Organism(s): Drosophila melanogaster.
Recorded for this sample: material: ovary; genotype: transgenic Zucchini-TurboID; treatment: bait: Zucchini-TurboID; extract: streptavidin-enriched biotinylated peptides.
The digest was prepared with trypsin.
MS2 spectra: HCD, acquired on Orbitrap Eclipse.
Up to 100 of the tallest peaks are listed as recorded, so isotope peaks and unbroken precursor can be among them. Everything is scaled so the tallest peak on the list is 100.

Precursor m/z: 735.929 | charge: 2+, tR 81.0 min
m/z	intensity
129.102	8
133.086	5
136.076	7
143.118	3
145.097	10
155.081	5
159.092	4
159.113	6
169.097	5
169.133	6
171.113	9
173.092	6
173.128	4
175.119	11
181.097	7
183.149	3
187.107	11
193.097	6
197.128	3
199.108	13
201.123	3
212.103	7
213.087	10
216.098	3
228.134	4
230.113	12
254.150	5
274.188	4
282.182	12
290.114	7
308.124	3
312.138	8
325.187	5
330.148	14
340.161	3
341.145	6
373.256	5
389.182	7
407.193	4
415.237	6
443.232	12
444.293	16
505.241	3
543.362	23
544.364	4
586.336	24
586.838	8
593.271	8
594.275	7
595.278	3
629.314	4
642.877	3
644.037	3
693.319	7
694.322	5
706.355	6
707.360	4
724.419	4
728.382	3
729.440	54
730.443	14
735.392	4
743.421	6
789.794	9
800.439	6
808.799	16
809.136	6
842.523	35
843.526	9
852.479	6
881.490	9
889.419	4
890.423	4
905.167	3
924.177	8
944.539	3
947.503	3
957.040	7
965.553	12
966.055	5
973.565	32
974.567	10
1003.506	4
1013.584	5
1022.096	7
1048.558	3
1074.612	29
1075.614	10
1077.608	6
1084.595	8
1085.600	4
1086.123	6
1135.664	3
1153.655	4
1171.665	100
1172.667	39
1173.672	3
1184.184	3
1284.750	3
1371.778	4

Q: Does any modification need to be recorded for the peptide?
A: No, none to report.

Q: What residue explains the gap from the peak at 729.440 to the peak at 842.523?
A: The residue matching the gap of 113.083 is leucine or isoleucine (L/I), residue mass 113.084.

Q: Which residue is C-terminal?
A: R = arginine.

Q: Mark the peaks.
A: 143.118 int. VA-CO, 159.092 immonium W, 159.113 a2, 169.097 b2-H2O, 171.113 int. VA, 173.128 int. SL-CO, 175.119 y1, 181.097 int. PT-H2O, 187.107 b2, 199.108 int. PT, 201.123 int. SL, 274.188 y2, 282.182 b3-H2O, 312.138 int. PTM-H2O, 330.148 int. PTM, 373.256 y3, 443.232 int. LPTM, 444.293 y4, 543.362 y5, 544.364 y5+i, 586.336 y10(2+), 586.838 y10(2+)+i, 629.314 int. PTMLW, 642.877 y11(2+), 728.382 int. PTMLWV, 729.440 y6, 730.443 y6+i, 842.523 y7, 843.526 y7+i, 973.565 y8, 974.567 y8+i, 1074.612 y9, 1075.614 y9+i, 1153.655 y10-H2O, 1171.665 y10, 1172.667 y10+i, 1173.672 y10+2i, 1284.750 y11, 1371.778 y12

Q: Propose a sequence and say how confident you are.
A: VSLPTMLWVAVVR
Probability correct: 99%

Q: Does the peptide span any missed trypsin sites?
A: Missed sites: 0.